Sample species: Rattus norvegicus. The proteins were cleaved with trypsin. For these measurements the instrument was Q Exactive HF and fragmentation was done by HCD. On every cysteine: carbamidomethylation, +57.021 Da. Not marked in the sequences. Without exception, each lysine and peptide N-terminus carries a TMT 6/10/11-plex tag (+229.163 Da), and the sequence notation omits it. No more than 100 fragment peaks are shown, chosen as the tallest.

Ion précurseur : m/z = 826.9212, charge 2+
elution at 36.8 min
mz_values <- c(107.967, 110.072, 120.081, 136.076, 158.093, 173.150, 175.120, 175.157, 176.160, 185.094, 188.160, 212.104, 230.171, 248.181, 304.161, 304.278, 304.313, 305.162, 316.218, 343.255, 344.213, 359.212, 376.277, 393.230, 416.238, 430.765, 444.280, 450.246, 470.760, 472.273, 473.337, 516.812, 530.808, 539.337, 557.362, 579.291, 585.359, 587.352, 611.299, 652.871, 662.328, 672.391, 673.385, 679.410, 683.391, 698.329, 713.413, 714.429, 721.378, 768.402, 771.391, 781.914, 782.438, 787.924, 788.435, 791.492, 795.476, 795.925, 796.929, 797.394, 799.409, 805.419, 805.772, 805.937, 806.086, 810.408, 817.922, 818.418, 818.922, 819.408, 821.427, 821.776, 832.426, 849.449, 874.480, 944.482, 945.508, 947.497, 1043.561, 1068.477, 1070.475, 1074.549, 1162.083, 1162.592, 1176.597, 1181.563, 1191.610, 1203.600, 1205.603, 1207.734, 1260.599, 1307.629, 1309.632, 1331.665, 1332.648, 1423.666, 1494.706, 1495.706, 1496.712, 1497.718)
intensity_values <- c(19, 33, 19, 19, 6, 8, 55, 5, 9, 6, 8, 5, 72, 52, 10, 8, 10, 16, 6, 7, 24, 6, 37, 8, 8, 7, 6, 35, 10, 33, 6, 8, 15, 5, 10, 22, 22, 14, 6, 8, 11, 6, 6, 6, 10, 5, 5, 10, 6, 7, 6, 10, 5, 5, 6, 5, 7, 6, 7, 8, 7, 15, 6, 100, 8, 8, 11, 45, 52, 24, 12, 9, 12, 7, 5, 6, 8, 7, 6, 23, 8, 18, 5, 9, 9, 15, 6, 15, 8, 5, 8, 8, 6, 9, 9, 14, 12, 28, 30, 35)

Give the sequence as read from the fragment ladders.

Precursor: m/z 826.9212; charge: 2+; neutral mass: 1651.828 Da.

Here is the y series, read from the C-terminus and starting from water plus a proton (19.018):
y1 175.120: +156.102 = R
y3 393.230: +218.110 = tentatively A + F, order unknown
y4 450.246: +57.016 = G
y5 579.291: +129.045 = E
y7 821.427: +242.136 = tentatively E + L/I, order unknown
y9 1068.477: +247.050 = tentatively C(+57.02) + S, order unknown
y10 1181.563: +113.086 = L/I
y11 1309.632: +128.069 = Q
Final y -> MH+: 343.20 = N with the terminal +229.16

From the N-terminus, the b series, with one proton (1.007) as its origin:
b1 344.213: +343.206 = N with the terminal +229.16
b2 472.273: +128.060 = Q
b3 585.359: +113.086 = L/I
b4 672.391: +87.032 = S
b5 832.426: +160.035 = C(+57.02)
b6 945.508: +113.082 = L/I
b7 1074.549: +129.041 = E
b8 1203.600: +129.051 = E
b? 1331.665: +128.065 = tentatively Q, or A + G, order unknown
The gap from the last b ion to the whole peptide (MH+, less water) is 303.16, which corresponds to tentatively F + R, order unknown

Across the two ladders, b 1331.665 to the complement of y 393.230: 71.05 = A
Across the two ladders, b 1331.665 to the complement of y 175.120: 147.06 = F

The sequence assigned to this spectrum is NQISCIEEGAFR, and its computed mass is 1651.819 Da. The ladders do not distinguish L from I.

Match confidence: high
Identified fragments: 120.081 (immonium F), 158.093 (y1-NH3), 175.120 (y1), 230.171 (tag ion), 305.162 (y2-NH3), 316.218 (a1), 344.213 (b1), 393.230 (y3), 444.280 (a2), 450.246 (y4), 472.273 (b2), 557.362 (a3), 579.291 (y5), 585.359 (b3), 672.391 (b4), 817.922 (p-H2O++), 818.418 (p-NH3++), 818.922 (p-NH3++ isotope), 821.427 (y7), 832.426 (b5), 945.508 (b6), 1068.477 (y9), 1074.549 (b7), 1181.563 (y10), 1203.600 (b8), 1260.599 (b9), 1309.632 (y11), 1331.665 (b10)